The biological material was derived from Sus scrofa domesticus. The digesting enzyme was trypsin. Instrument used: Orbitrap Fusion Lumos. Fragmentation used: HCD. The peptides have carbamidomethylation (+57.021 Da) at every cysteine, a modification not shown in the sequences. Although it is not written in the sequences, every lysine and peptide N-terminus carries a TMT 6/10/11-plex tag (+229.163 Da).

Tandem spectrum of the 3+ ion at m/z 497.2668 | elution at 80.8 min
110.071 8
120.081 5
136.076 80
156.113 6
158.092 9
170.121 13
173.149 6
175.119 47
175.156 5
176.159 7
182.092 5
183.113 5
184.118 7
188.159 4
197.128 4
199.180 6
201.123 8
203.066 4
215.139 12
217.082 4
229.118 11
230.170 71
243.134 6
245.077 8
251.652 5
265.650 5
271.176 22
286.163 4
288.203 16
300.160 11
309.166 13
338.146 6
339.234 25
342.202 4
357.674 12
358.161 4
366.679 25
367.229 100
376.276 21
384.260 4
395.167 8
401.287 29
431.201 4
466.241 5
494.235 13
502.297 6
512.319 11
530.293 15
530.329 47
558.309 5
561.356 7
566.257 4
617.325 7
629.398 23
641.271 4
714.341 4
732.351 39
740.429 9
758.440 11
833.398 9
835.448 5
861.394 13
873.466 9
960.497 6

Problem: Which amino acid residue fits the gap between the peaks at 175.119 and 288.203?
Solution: The residue mass of leucine or isoleucine (L/I) is 113.084, which matches the gap of 113.084.

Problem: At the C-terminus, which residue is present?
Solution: R (arginine).

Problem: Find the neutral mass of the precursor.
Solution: Mass (neutral) 1488.779 Da, computed as (m/z − 1.00728) × 3.

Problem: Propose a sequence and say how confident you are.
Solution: HYSDEVEIIR
Estimated confidence: 99%

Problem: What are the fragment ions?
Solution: 175.119 [y(1)]; 288.203 [y(2)]; 401.287 [y(3)]; 530.329 [y(4)]; 629.398 [y(5)]; 758.440 [y(6)]; 873.466 [y(7)]; 960.497 [y(8)]; 367.229 [b(1)]; 184.118 [b(1) 2+]; 530.293 [b(2)]; 265.650 [b(2) 2+]; 617.325 [b(3)]; 309.166 [b(3) 2+]; 732.351 [b(4)]; 366.679 [b(4) 2+]; 861.394 [b(5)]; 431.201 [b(5) 2+]; 158.092 [y(1)-NH3]; 271.176 [y(2)-NH3]; 384.260 [y(3)-NH3]; 512.319 [y(4)-H2O]; 740.429 [y(6)-H2O]; 300.160 [b(3)-H2O 2+]; 714.341 [b(4)-H2O]; 357.674 [b(4)-H2O 2+]; 339.234 [a(1)]; 502.297 [a(2)]; 833.398 [a(5)]; 201.123 [internal-EV-CO]; 203.066 [internal-SD]; 215.139 [internal-EI-CO]; 217.082 [internal-DE-CO]; 229.118 [internal-EV]; 243.134 [internal-EI]; 245.077 [internal-DE]; 342.202 [internal-VEI]; 358.161 [internal-EVE]; 110.071 [H immonium]; 136.076 [Y immonium]; 230.170 [intact tag]

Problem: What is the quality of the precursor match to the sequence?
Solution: Compared with the calculated m/z (497.2665), the error amounts to +0.7 ppm.

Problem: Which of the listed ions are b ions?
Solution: b1, b2, b3, b4 and b5.

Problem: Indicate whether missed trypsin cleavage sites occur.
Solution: No.

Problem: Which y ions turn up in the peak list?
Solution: y1, y2, y3, y4, y5, y6, y7 and y8.